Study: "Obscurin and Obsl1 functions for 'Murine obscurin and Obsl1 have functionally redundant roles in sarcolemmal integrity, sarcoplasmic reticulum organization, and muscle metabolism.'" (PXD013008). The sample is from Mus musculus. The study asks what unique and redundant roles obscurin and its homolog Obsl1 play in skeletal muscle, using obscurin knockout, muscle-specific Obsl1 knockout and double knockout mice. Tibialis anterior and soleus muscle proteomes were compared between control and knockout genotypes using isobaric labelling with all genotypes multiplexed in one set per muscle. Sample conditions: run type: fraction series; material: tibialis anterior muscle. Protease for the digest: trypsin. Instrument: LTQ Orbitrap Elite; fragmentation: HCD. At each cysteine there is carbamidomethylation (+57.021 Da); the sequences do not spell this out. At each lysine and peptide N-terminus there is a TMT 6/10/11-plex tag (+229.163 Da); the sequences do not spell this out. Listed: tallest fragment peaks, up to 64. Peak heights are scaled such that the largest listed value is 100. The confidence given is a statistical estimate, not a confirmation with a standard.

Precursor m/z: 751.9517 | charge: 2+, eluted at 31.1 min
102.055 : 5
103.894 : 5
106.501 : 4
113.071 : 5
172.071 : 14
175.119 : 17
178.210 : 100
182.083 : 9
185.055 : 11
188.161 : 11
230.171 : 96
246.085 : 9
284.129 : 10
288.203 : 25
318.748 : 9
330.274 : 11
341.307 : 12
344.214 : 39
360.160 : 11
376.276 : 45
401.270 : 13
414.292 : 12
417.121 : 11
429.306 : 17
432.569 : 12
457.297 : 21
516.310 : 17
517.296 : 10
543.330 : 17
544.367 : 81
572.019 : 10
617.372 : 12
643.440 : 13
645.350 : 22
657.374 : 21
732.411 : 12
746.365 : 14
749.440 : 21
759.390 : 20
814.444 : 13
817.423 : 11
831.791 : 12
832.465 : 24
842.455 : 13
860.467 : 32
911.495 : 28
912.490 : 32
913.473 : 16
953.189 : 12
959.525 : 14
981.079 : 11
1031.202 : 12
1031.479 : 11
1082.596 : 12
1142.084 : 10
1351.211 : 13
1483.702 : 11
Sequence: NLSTSQVPAK
Confidence: almost certain
Theoretical neutral mass: 1501.8870 Da
Share of listed intensity explained: 34%
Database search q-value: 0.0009
Protein match: Carnitine O-acetyltransferase (Crat, P47934)
Position in protein: 550-559
Precursor neutral mass: 1501.889 Da
Residues whose order the peaks leave open: S3-S5, P8-A9
Interpreted peaks:
tag ion 230.171
b1+ 344.214
y1+ 376.276
a2+ 429.306
b2+ 457.297
y3+ 544.367
y4+ 643.440
b5+ 732.411
b6-H2O+ 842.455
b6+ 860.467